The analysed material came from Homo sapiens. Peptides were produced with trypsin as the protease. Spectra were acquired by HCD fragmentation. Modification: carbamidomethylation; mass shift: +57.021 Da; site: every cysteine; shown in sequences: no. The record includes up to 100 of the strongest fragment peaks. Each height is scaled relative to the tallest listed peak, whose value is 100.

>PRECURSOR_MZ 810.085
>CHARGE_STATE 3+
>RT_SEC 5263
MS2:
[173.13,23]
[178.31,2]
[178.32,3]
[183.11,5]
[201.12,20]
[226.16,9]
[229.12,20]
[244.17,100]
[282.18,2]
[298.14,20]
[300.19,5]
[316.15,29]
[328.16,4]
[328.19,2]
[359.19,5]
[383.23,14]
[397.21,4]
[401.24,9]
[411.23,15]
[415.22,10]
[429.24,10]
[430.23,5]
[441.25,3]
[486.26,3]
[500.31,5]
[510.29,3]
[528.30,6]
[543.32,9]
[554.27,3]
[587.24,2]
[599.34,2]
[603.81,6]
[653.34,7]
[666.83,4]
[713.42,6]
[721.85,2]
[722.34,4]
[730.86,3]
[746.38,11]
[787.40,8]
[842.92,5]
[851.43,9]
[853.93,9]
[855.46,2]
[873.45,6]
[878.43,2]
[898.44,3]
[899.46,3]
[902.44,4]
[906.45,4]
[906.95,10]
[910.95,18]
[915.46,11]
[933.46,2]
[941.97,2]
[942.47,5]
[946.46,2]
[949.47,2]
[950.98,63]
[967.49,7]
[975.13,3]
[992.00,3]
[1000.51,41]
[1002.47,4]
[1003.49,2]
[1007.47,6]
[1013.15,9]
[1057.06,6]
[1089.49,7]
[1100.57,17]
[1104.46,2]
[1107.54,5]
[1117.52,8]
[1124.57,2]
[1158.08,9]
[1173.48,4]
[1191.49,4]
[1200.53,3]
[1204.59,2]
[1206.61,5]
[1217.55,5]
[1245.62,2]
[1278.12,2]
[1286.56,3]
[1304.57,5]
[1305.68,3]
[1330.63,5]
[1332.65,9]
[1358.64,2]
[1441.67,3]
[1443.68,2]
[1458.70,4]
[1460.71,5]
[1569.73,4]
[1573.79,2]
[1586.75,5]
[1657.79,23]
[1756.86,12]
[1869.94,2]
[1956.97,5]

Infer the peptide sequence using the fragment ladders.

Neutral precursor mass: 2427.233 Da, from m/z 810.085 at charge 3+.

y-ion series, C-terminus onward, starting at 19.018 (water plus a proton):
y2 244.17: +225.15 = a gap consistent with K + P
y3 359.19: +115.02 = D
y4 430.23: +71.04 = A
y5 543.32: +113.09 = L/I
y7 713.42: +170.10 = a gap consistent with A + V, or G + L/I
y8 873.45: +160.03 = C(+57.02)
y10 1117.52: +244.07 = a gap consistent with D + E, or M(+15.99) + P
y11 1245.62: +128.10 = K
y12 1332.65: +87.03 = S
y13 1460.71: +128.06 = Q
y14 1573.79: +113.08 = L/I
Difference between MH+ and the last y ion: 854.45 = a gap (residues unknown)

b series, N-terminal end first, starting from the mass of a proton (1.007):
b2 229.12: +228.11 = a gap consistent with D + L/I, or E + V, or M + P
b3 316.15: +87.03 = S
b4 429.24: +113.09 = L/I
b5 528.30: +99.06 = V
b6 599.34: +71.04 = A
b8 855.46: +256.12 = a mass that would fit Q + Q

From these steps alone: {228.11}SLVA{256.12}LQSK{244.07}C{170.10}LAD{225.15}. I and L are not distinguished.

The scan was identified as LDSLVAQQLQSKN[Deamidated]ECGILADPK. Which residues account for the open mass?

LD accounts for the 228.11 gap (calc. 228.111).
QQ accounts for the 256.12 gap (calc. 256.117).
N[Deamidated]E accounts for the 244.07 gap (calc. 244.070).
GI accounts for the 170.10 gap (calc. 170.106).
PK accounts for the 225.15 gap (calc. 225.148).
Whole peptide: calculated 2427.232 Da, measured 2427.233.

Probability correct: 0.90
Marked peaks: 201.12 (a2); 226.16 (y2-H2O); 229.12 (b2); 244.17 (y2); 282.18 (internal SLV-H2O); 298.14 (b3-H2O); 300.19 (internal SLV); 316.15 (b3); 328.16 (internal AQQ); 359.19 (y3); 397.21 (internal LADP); 401.24 (a4); 411.23 (b4-H2O); 415.22 (internal DSLV); 429.24 (b4); 430.23 (y4); 441.25 (internal AQQL); 500.31 (a5); 510.29 (b5-H2O); 528.30 (b5); 543.32 (y5); 599.34 (b6); 666.83 (y12++); 713.42 (y7); 721.85 (y13-H2O++); 722.34 (y13-NH3++); 730.86 (y13++); 787.40 (y14++); 842.92 (y15-NH3++); 851.43 (y15++); 855.46 (b8); 873.45 (y8); 906.45 (y16-H2O++); 906.95 (y16-NH3++); 915.46 (y16++); 941.97 (y17-H2O++); 942.47 (y17-NH3++); 950.98 (y17++); 992.00 (y18-NH3++); 1000.51 (y18++); 1057.06 (y19++); 1100.57 (y20++); 1117.52 (y10); 1158.08 (y21++); 1245.62 (y11); 1332.65 (y12); 1443.68 (y13-NH3); 1460.71 (y13); 1573.79 (y14)